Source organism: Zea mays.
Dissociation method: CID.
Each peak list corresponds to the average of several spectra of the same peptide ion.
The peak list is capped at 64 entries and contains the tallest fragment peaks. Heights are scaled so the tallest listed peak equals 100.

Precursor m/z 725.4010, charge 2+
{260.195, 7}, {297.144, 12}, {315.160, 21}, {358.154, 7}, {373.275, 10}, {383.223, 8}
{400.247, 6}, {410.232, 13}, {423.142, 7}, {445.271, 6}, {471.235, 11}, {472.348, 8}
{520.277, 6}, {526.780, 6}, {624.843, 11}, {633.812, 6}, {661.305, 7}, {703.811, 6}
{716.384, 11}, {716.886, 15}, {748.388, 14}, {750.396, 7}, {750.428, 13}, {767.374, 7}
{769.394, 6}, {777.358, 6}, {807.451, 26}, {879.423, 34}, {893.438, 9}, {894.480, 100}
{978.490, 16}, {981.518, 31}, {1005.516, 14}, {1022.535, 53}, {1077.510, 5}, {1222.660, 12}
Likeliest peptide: LNSLQSGYDVLIK [99%]
Molecular formula: C65H108N16O21; Monoisotopic mass: 1448.7875 Da; Matched intensity: 61%; Bonds covered: 9 of 12; Stretches of unproven order: L1-N2, Y8-D9, I12-K13
Fragment matches:
y8	894.480
y9	1022.535
y7	807.451
b3	315.160
precursor-NH3++	716.886
y9-NH3	1005.516
b4-H2O	410.232
y6	750.428
b3-H2O	297.144
y11	1222.660
precursor-H2O++	716.384
y3	373.275
y4	472.348
internal-SGYD	423.142
y2	260.195
b10	1077.510